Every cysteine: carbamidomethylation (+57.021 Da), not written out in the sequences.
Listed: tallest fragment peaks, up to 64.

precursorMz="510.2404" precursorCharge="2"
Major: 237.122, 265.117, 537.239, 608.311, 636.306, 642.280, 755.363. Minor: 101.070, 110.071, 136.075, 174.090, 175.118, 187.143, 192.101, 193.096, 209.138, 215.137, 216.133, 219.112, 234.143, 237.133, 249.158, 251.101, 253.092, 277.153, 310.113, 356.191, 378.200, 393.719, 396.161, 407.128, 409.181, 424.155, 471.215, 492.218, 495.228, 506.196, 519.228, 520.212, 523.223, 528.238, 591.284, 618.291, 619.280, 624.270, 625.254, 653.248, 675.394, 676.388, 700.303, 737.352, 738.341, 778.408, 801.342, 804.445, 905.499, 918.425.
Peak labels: [(110.071, "Imm-H"), (136.075, "Imm-Y"), (209.138, "internal HV-CO"), (237.122, "a2"), (237.133, "internal HV"), (249.158, "internal YL-CO"), (253.092, "internal DH"), (265.117, "b2"), (277.153, "internal YL"), (310.113, "internal GDH"), (356.191, "y3"), (378.200, "b3"), (409.181, "internal GDHV"), (424.155, "internal NGDH"), (471.215, "y4"), (528.238, "y5"), (624.270, "y6-H2O"), (625.254, "y6-NH3"), (642.280, "y6"), (737.352, "y7-H2O"), (738.341, "y7-NH3"), (755.363, "y7"), (801.342, "b7"), (918.425, "y8")]
Suggested sequence: TYLNGDHVT, probability 99%
Formula: C44H66N12O16 | Calculated mass: 1018.4720 Da | Error: -5.6 ppm | Share of listed intensity explained: 68% | Backbone bonds with an ion: 7 of 8 | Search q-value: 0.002 | From protein: Glutathione S-transferase class-mu 26 kDa isozyme (P08515) | Position in protein: 141-149 | Protein's organism: Schistosoma japonicum | Neutral mass: 1018.466 Da | Cleavage: one end was not made by the enzyme | Residues whose order the peaks leave open: V8-T9

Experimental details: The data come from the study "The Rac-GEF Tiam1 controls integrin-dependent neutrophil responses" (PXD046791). Sample from Mus musculus. Sample details: material: neutrophils; treatment: fMLP; bait GST-Rac1-G15A; extract: GST-Rac1-G15A pull-down, high-pH reversed-phase fractions. Proteins were cut into peptides with trypsin. Note that the data were acquired on Orbitrap Fusion Lumos with HCD fragmentation.